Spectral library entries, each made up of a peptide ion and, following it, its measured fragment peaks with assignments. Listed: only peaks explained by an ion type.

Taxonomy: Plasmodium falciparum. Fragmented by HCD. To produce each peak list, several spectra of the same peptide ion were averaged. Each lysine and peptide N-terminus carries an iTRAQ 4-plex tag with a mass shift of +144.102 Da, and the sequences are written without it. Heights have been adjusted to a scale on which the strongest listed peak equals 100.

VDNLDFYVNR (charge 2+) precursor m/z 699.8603
picco 136.0763: 62 (immonium Y)
picco 145.1084: 100 (intact tag)
picco 158.0931: 13 (y1-NH3)
picco 175.1198: 75 (y1)
picco 214.1196: 6 (VN internal)
picco 216.1830: 32 (a1)
picco 228.1356: 7 (NL internal)
picco 230.0784: 7 (DN internal)
picco 244.1788: 27 (b1)
picco 263.1042: 6 (DF internal)
picco 272.1369: 34 (y2-NH3)
picco 283.1457: 7 (FY-CO internal)
picco 289.1636: 18 (y2)
picco 311.1408: 9 (FY internal)
picco 343.1632: 7 (DNL internal)
picco 359.2070: 51 (b2)
picco 371.2054: 10 (y3-NH3)
picco 388.2329: 15 (y3)
picco 426.1679: 10 (DFY internal)
picco 445.2554: 9 (a3)
picco 473.2509: 47 (b3)
picco 551.2976: 19 (y4)
picco 558.3409: 18 (a4)
picco 586.3356: 25 (b4)
picco 681.3400: 8 (y5-NH3)
picco 691.3539: 17 (precursor-NH3++)
picco 813.3939: 43 (y6)
picco 848.4320: 31 (b6)
picco 926.4783: 19 (y7)
picco 1011.4966: 11 (b7)
picco 1023.4961: 10 (y8-NH3)
picco 1040.5222: 48 (y8)
picco 1138.5243: 7 (y9-NH3)
picco 1155.5492: 60 (y9)
ID confidence: 0.99

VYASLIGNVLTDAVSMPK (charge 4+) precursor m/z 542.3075
picco 104.0532: 10 (immonium M)
picco 136.0762: 8 (immonium Y)
picco 145.1084: 6 (intact tag)
picco 172.0723: 6 (GN internal)
picco 186.1243: 3 (y2-NH3++)
picco 194.6380: 15 (y2++)
picco 197.1290: 3 (LT-H2O internal)
picco 215.1391: 3 (LT internal)
picco 217.0827: 4 (TD internal)
picco 244.1785: 3 (b1)
picco 271.1412: 5 (GNV internal)
picco 285.1567: 2 (IGN internal)
picco 288.1198: 5 (TDA internal)
picco 291.2156: 32 (y1)
picco 312.1564: 3 (LTD-H2O internal)
picco 330.1660: 3 (LTD internal)
picco 370.2587: 3 (y2-H2O)
picco 388.2689: 100 (y2)
picco 407.2419: 3 (b2)
picco 428.2515: 3 (NVLT internal)
picco 478.2797: 12 (b3)
picco 519.3099: 6 (y3)
picco 547.3014: 20 (b4-H2O)
picco 565.3121: 20 (b4)
picco 606.3422: 17 (y4)
picco 650.4014: 2 (a5)
picco 660.3857: 26 (b5-H2O)
picco 678.3972: 20 (b5)
picco 705.4110: 3 (y5)
picco 791.4815: 10 (b6)
picco 848.5029: 8 (b7)
picco 962.5458: 11 (b8)
picco 1061.6171: 6 (b9)
ID confidence: 0.99